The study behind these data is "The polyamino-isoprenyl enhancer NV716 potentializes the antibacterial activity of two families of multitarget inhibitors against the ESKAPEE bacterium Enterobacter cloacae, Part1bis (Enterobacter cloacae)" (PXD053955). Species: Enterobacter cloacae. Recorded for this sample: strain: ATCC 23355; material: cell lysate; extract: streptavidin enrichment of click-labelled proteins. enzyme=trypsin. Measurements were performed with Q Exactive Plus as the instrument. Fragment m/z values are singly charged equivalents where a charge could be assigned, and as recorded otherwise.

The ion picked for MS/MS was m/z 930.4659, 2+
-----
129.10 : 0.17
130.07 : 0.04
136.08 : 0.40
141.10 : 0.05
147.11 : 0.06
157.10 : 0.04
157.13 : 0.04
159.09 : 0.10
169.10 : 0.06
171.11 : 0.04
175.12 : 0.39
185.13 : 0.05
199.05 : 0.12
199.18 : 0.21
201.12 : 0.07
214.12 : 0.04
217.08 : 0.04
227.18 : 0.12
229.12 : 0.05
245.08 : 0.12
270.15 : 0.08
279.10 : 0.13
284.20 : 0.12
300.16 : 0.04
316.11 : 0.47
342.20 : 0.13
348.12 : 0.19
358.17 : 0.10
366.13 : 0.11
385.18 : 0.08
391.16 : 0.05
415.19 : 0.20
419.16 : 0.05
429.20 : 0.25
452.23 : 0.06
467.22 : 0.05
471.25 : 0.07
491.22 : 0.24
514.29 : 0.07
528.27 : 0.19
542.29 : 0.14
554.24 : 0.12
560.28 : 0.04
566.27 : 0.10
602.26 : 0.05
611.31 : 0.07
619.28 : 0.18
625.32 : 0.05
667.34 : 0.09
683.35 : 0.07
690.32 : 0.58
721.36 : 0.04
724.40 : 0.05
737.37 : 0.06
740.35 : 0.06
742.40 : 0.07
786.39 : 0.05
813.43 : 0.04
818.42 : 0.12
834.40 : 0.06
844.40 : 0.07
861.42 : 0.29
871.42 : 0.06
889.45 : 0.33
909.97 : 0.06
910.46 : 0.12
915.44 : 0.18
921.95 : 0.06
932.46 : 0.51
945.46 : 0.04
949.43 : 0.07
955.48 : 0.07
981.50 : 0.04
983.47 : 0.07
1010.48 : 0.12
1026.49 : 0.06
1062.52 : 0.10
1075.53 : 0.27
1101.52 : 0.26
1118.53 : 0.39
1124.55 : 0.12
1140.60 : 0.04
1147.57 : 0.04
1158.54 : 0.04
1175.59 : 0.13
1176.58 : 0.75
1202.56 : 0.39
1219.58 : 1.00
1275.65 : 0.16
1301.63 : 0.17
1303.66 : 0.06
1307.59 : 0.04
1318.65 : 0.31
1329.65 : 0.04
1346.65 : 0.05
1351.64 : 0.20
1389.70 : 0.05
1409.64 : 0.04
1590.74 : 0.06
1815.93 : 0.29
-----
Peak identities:
  175.12 y1 +R
  491.22 y4 +SND
  619.28 y5 +Q
  690.32 y6 +A
  818.42 y7 +K
  889.45 y8 +A
  1075.53 y9 +W
  1176.58 y10 +T
  1275.65 y11 +V
  227.18 b2 +LI
  342.20 b3 +D
  602.26 y5-NH3
  1329.65 y12-NH3
  834.40 b15-H2O++
  199.18 a2
  921.95 precursor-NH3++
  159.09 imm W
Likeliest peptide: LIDD[+57.0215]AVTWAKAQSNDR
Match confidence: 65%
Other possibilities: -